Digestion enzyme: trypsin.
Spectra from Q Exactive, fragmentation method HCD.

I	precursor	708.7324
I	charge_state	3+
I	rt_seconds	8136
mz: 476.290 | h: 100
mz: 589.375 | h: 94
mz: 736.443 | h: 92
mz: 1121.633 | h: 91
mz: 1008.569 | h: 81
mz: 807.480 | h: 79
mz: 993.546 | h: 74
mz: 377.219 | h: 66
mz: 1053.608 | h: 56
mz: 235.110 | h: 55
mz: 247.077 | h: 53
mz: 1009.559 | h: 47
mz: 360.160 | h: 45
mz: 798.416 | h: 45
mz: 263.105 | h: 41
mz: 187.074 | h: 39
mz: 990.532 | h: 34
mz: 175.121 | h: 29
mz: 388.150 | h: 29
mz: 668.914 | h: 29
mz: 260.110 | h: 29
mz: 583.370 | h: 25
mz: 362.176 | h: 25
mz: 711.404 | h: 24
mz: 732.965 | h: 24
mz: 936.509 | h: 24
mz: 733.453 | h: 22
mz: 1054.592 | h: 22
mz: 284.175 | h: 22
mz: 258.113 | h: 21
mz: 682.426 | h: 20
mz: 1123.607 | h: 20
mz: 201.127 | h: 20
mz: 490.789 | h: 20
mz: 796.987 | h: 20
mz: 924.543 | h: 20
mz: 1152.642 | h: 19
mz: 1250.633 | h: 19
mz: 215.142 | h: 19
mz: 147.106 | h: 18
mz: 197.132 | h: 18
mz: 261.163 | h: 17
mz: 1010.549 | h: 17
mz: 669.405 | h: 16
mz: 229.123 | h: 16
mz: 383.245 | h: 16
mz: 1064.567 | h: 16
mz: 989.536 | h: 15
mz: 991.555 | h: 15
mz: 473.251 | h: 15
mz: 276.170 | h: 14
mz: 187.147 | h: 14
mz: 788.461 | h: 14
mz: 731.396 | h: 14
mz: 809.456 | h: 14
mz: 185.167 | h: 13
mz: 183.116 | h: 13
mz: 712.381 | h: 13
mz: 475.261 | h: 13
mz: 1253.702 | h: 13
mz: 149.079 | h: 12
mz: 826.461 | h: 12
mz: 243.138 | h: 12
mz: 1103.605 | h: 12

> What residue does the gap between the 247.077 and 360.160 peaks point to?
That is a gap of 113.083, so it matches leucine or isoleucine (L/I) (residue mass 113.084).

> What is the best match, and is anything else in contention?
MDILLNGNTVEELVTVVHK (fairly high, 90%)

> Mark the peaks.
{"y9": 1053.608, "b2": 247.077, "b3": 360.160, "y5": 583.370, "y2": 284.175, "y6": 682.426, "y8": 924.543, "y10": 1152.642, "y3": 383.245, "b18++": 989.536, "b4": 473.251, "y11": 1253.702, "y15++": 826.461}